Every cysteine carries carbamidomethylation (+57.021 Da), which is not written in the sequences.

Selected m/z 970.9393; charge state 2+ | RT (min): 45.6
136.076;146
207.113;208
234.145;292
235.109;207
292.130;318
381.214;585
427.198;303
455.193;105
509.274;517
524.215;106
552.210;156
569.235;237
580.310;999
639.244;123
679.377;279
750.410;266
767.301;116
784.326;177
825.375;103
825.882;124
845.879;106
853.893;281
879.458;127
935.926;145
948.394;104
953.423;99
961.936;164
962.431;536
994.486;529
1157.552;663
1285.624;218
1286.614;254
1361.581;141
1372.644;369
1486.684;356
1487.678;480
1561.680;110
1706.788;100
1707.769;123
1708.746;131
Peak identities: 234.145 = y(2) +SK | 381.214 = y(3) +F | 509.274 = y(4) +Q | 580.310 = y(5) +A | 679.377 = y(6) +V | 750.410 = y(7) +A | 879.458 = y(8) +E | 994.486 = y(9) +D | 1157.552 = y(10) +Y | 1285.624 = y(11) +Q | 1372.644 = y(12) +S | 1486.684 = y(13) +N | 825.375 = y(14)(2+) +Y | 1706.788 = y(15) +G | 853.893 = y(15)(2+) | 235.109 = b(2) +AY | 292.130 = b(3) +G | 455.193 = b(4) +Y | 569.235 = b(5) +N | 784.326 = b(7) +SQ | 1361.581 = b(12) | 552.210 = b(5)-NH3 | 639.244 = b(6)-NH3 | 767.301 = b(7)-NH3 | 207.113 = a(2) | 427.198 = a(4) | 961.936 = precursor-H2O(2+) | 962.431 = precursor-NH3(2+) | 136.076 = Imm-Y | 825.882 = y(14)(2+) 13C | 1487.678 = y(13) 13C
Candidate sequences:
1) AYGYNSQYDEAVAQFSK (0.99)
Modified residues: none | Bonds covered: 14 of 16 | Protein: Nuclear autoantigenic sperm protein (NASP, P49321) | Protein's organism: Homo sapiens | Precursor neutral mass: 1939.864 Da | Order not shown by the fragments: A1-Y2, S16-K17

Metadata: Material from Homo sapiens was analysed. Precursors were fragmented using HCD.